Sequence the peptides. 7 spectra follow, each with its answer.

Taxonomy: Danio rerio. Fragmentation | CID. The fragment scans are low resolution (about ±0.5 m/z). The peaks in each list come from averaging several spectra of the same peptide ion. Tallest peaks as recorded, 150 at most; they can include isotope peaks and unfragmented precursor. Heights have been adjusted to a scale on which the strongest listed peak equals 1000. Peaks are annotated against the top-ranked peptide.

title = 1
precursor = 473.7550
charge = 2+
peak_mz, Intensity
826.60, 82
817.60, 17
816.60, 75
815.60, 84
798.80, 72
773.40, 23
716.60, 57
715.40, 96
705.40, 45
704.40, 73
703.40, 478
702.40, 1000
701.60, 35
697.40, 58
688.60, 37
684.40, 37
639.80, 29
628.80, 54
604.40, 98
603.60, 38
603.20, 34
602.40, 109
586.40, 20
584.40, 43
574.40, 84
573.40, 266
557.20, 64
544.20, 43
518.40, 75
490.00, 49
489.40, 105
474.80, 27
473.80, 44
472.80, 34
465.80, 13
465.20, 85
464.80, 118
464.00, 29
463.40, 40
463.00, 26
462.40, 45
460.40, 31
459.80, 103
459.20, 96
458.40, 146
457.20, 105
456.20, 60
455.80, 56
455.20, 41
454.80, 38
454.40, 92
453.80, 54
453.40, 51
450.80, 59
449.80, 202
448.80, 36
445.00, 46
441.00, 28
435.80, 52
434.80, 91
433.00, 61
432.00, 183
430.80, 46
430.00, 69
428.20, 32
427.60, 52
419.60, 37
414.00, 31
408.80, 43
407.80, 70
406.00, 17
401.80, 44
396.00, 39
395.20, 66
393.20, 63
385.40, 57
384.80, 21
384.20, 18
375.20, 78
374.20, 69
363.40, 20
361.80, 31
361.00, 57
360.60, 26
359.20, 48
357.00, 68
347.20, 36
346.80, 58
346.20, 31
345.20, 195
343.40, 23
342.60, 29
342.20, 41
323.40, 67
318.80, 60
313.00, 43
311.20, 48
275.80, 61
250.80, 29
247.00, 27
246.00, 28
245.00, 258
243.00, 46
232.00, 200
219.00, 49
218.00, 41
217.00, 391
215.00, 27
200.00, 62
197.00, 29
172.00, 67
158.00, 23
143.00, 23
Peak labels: 232.00 (y2 +GR), 345.20 (y3 +L), 458.40 (y4 +L), 573.40 (y5 +D), 702.40 (y6 +E), 815.60 (y7 +L), 245.00 (b2 +ML), 374.20 (b3 +E), 489.40 (b4 +D), 602.40 (b5 +L), 715.40 (b6 +L), 697.40 (b6-H2O), 217.00 (a2), 464.80 (prec-H2O 2+), 574.40 (y5 isotope), 703.40 (y6 isotope), 716.60 (b6 isotope)
Rank 1: MLEDLLGR (high, 99%)
Modified residues: none

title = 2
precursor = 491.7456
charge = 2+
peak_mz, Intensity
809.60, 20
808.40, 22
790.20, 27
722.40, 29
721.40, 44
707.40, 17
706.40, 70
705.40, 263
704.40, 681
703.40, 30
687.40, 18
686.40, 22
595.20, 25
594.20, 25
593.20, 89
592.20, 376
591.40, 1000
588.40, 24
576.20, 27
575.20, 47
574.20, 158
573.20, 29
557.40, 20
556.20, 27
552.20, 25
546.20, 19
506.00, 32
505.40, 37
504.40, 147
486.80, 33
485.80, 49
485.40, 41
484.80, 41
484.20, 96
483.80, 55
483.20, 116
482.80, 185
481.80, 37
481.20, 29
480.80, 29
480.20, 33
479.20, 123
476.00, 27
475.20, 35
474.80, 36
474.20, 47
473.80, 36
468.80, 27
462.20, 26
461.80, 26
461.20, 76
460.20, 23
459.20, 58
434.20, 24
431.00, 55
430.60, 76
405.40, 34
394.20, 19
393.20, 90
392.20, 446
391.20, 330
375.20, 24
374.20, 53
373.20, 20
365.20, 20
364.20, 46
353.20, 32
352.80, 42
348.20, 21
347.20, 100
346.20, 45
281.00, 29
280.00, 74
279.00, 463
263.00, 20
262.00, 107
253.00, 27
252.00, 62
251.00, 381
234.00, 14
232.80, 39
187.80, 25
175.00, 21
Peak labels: 175.00 (y1 +R), 262.00 (y2 +S), 391.20 (y3 +E), 504.40 (y4 +I), 591.40 (y5 +S), 704.40 (y6 +I), 279.00 (b2 +DY), 392.20 (b3 +I), 479.20 (b4 +S), 721.40 (b6 +IE), 808.40 (b7 +S), 686.40 (y6-H2O), 461.20 (b4-H2O), 703.40 (b6-H2O), 251.00 (a2), 364.20 (a3), 574.20 (b5-H2O or y5-NH3), 482.80 (prec-H2O 2+), 393.20 (b3 isotope), 480.20 (b4 isotope), 505.40 (y4 isotope), 705.40 (y6 isotope)
Rank 1: DYISIESR (high, 99%)
Modified residues: none

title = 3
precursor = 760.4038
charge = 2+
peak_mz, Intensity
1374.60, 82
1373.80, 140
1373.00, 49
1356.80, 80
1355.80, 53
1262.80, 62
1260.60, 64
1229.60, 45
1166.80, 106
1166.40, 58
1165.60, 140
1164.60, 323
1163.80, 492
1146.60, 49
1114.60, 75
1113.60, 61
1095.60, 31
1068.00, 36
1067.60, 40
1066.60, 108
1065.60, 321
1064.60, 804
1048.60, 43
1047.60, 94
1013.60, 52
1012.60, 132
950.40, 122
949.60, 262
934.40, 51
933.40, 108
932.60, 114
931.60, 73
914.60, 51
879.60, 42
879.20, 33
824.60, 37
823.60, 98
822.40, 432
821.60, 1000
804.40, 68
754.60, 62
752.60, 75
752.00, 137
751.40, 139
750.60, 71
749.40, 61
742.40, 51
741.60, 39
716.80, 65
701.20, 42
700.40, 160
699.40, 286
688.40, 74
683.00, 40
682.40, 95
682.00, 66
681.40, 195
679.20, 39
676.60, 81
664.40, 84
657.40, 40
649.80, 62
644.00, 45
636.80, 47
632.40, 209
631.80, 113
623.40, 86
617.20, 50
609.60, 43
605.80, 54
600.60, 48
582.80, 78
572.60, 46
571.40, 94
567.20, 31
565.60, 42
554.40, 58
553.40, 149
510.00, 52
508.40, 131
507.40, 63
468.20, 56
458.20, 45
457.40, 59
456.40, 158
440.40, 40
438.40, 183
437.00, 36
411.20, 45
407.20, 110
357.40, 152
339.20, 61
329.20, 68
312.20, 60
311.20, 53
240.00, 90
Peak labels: 508.40 (y4), 623.40 (y5 +D), 821.60 (y7 +PT), 949.60 (y8 +Q), 1064.60 (y9 +D), 1163.80 (y10 +V), 1262.80 (y11 +V), 357.40 (b4), 456.40 (b5 +V), 571.40 (b6 +D), 699.40 (b7 +Q), 1012.60 (b10 +PTD), 1113.60 (b11 +T), 1373.80 (b13 +FI), 931.60 (y8-H2O), 932.60 (y8-NH3), 1047.60 (y9-NH3), 1146.60 (y10-NH3), 339.20 (b4-H2O), 438.40 (b5-H2O), 553.40 (b6-H2O), 681.40 (b7-H2O), 879.60 (b9-H2O), 1095.60 (b11-H2O), 1355.80 (b13-H2O), 1356.80 (b13-NH3), 751.40 (prec-H2O 2+), 457.40 (b5 isotope), 572.60 (b6 isotope), 700.40 (b7 isotope), 822.40 (y7 isotope), 950.40 (y8 isotope), 1013.60 (b10 isotope), 1048.60 (y9-NH3 isotope), 1065.60 (y9 isotope)
Rank 1: GSLVVDQPTDTFIK (high, 99%)
Modified residues: none

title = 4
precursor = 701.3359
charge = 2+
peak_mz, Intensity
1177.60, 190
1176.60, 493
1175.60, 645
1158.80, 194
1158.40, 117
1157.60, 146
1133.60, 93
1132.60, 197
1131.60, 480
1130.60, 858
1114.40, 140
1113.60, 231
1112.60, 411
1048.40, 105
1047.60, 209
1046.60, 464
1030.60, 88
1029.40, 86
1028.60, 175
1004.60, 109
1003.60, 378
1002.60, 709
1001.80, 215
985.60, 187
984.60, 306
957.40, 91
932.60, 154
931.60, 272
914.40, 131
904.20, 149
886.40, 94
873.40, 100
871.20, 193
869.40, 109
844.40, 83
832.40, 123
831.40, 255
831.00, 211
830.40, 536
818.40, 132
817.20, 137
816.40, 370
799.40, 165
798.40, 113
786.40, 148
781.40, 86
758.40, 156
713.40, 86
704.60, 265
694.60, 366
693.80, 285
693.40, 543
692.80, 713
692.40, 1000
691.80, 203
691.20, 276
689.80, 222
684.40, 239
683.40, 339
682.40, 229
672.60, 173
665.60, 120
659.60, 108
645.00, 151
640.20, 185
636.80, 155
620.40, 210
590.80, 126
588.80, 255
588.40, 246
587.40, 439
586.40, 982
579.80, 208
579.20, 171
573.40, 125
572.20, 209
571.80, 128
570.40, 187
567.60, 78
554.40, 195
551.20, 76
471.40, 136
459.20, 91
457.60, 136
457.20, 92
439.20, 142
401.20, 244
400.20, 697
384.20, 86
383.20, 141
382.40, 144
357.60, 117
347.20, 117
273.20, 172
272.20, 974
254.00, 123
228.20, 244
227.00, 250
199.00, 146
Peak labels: 272.20 (y2 +PR), 400.20 (y3 +Q), 586.40 (y4 +W), 830.40 (y6 +ED), 931.60 (y7 +T), 1046.60 (y8 +D), 1175.60 (y9 +E), 645.00 (y10 2+ +I), 471.40 (b4), 816.40 (b7 +TED), 1002.60 (b8 +W), 1130.60 (b9 +Q), 382.40 (y3-H2O), 554.40 (b5-H2O), 798.40 (b7-H2O), 984.60 (b8-H2O), 1112.60 (b9-H2O), 692.40 (prec-H2O 2+), 401.20 (y3 isotope), 587.40 (y4 isotope), 932.60 (y7 isotope), 985.60 (b8-H2O isotope), 1003.60 (b8 isotope), 1047.60 (y8 isotope), 1131.60 (b9 isotope), 1176.60 (y9 isotope)
Rank 1: LIEDTEDWQPR (high, 99%)
Modified residues: none

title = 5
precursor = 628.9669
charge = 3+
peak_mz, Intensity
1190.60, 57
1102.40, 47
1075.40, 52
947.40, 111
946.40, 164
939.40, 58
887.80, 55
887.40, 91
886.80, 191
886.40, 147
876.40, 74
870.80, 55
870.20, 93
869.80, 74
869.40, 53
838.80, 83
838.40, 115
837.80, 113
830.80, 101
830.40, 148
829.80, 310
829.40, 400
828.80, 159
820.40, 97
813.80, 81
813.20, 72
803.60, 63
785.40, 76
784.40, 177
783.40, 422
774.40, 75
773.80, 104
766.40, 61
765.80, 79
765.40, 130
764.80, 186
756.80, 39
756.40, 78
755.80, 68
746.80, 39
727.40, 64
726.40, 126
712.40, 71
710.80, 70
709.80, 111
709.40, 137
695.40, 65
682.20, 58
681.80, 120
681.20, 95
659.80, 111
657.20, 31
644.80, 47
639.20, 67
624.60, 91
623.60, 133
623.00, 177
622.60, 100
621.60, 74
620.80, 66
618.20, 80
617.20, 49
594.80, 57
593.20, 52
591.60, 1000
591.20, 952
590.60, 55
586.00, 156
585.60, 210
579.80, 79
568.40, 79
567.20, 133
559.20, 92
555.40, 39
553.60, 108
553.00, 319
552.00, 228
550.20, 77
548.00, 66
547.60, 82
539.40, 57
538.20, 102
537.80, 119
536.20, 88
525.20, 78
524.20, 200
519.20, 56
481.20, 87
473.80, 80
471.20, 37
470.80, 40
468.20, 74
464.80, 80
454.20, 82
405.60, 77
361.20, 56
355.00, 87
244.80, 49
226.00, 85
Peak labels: 361.20 (y3 +VDK), 524.20 (y4 +Y), 639.20 (y5 +D), 726.40 (y6 +S), 783.40 (y7 +G), 946.40 (y8 +Y), 473.80 (y8 2+), 1075.40 (y9 +E), 538.20 (y9 2+), 1190.60 (y10 +D), 659.80 (y11 2+ +K), 709.40 (y12 2+ +V), 773.80 (y13 2+ +E), 837.80 (y14 2+ +Q), 559.20 (y14 3+), 886.80 (y15 2+ +P), 591.60 (y15 3+), 468.20 (b4), 567.20 (b5 +V), 695.40 (b6 +K), 939.40 (b8 +DE), 1102.40 (b9 +Y), 552.00 (b9 2+), 681.80 (b12 2+ +GSD), 870.20 (b15 2+ +YVD), 525.20 (y4 isotope), 727.40 (y6 isotope), 784.40 (y7 isotope), 947.40 (y8 isotope)
Rank 1: LPQEVKDEYGSDYVDK (high, 99%)
Modified residues: none

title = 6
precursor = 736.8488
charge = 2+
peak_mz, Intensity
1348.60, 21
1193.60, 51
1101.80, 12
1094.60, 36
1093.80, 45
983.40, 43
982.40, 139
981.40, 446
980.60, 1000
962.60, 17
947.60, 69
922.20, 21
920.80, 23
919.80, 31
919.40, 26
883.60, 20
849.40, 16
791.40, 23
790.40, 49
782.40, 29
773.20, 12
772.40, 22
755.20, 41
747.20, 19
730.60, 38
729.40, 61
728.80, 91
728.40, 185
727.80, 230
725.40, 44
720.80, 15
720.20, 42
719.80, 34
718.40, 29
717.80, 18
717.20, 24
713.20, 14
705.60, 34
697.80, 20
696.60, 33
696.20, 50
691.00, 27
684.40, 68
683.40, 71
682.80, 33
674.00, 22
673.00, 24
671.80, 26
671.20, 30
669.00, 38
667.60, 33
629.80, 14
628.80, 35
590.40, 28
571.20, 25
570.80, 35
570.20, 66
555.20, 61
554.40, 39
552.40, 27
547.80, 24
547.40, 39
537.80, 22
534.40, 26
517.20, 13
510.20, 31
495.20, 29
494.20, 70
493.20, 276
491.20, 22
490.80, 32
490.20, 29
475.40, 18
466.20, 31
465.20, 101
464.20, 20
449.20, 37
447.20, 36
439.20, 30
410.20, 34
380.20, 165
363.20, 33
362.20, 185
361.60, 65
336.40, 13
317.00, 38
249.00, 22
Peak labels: 439.20 (y3 +TYR), 554.40 (y4 +D), 683.40 (y5 +E), 782.40 (y6 +V), 980.60 (y8 +PT), 380.20 (b3 +DTY), 493.20 (b4 +I), 590.40 (b5 +P), 790.40 (b7 +TV), 919.40 (b8 +E), 362.20 (b3-H2O), 772.40 (b7-H2O), 465.20 (a4), 727.80 (prec-H2O 2+), 363.20 (b3-H2O isotope), 494.20 (b4 isotope), 791.40 (b7 isotope), 981.40 (y8 isotope)
Rank 1: DTYIPTVEDTYR (high, 99%)
Modified residues: none

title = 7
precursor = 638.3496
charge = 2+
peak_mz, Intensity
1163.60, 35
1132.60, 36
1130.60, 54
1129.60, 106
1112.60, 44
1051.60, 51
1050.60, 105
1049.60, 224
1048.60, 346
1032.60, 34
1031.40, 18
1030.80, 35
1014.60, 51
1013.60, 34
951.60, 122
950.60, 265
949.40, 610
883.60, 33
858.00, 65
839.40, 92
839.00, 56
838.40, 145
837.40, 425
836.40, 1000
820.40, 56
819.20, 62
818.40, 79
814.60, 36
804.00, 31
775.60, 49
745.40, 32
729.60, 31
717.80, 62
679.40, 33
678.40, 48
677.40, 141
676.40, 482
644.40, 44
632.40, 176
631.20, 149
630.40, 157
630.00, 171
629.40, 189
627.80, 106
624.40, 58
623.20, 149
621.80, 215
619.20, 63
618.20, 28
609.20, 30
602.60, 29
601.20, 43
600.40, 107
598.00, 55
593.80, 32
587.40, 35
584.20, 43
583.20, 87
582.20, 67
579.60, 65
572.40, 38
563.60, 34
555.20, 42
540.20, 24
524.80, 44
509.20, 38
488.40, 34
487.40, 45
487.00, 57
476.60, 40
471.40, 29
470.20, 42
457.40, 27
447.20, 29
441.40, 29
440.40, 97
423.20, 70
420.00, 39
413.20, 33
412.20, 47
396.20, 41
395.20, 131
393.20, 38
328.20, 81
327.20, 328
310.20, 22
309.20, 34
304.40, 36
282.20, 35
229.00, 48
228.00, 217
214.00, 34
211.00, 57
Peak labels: 393.20 (y3 +FVK), 676.40 (y5 +PW), 836.40 (y6 +C[Carbamidomethyl]), 949.40 (y7 +L), 1048.60 (y8 +V), 228.00 (b2 +IN), 327.20 (b3 +V), 440.40 (b4 +L), 600.40 (b5 +C[Carbamidomethyl]), 883.60 (b7 +PW), 1129.60 (b9 +FV), 818.40 (y6-H2O), 309.20 (b3-H2O), 423.20 (b4-NH3), 1013.60 (b8-NH3), 1112.60 (b9-NH3), 629.40 (prec-H2O 2+), 441.40 (b4 isotope), 677.40 (y5 isotope), 837.40 (y6 isotope), 950.60 (y7 isotope), 1049.60 (y8 isotope), 1130.60 (b9 isotope)
Rank 1: INVLC[Carbamidomethyl]PWFVK (high, 99%)
Modified residues: carbamidomethylation on C5